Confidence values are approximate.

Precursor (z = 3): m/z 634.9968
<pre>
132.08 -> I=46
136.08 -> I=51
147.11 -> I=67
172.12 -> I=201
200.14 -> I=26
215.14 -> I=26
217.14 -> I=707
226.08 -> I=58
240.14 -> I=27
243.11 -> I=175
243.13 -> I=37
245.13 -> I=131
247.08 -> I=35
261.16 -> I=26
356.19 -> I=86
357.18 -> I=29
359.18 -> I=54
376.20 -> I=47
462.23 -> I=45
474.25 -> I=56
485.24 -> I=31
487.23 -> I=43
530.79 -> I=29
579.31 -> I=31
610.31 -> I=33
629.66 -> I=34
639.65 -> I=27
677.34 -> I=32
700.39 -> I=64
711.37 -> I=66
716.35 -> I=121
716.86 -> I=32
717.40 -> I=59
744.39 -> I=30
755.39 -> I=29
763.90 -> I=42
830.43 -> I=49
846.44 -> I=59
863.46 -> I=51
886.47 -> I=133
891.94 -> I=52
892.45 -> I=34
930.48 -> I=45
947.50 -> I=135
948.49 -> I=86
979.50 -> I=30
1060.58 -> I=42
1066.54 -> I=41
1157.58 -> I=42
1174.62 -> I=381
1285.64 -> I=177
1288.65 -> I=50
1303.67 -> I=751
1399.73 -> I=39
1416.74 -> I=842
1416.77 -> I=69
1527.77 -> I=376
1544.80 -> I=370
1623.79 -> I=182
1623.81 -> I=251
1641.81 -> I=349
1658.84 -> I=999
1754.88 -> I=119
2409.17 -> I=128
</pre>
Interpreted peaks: 147.11 y1 +K, 261.16 y2 +N, 462.23 y5 +GGS, 717.40 y7 +RV, 846.44 y8 +E, 947.50 y9 +T, 474.25 y9 2+, 1060.58 y10 +L, 530.79 y10 2+, 1174.62 y11 +N, 1303.67 y12 +E, 1416.74 y13 +L, 1544.80 y14 +Q, 1658.84 y15 +N, 886.47 y16 2+ +L, 245.13 b2 +ML, 359.18 b3 +N, 487.23 b4 +Q, 930.48 y9-NH3, 1157.58 y11-NH3, 579.31 y11-NH3 2+, 1285.64 y12-H2O, 1399.73 y13-NH3, 1527.77 y14-NH3, 763.90 y14-H2O 2+, 1641.81 y15-NH3, 217.14 a2, 215.14 int(LT), 243.11 int(NQ), 243.13 int(LE), 356.19 int(LNQ), 357.18 int(LEN), 485.24 int(NQLE)
Match: MLNQLENLTERVGGSNK - very high, 99%
Formula: C78H135N25O28S
Calculated mass: 1901.9629 Da
Error: +3.0 ppm
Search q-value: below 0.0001
Precursor neutral mass: 1901.969 Da

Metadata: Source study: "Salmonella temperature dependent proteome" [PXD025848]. The specimen is from Salmonella enterica subsp. enterica serovar Typhimurium str. 14028S. The protease used was trypsin. Mass spectrometer used: Q Exactive.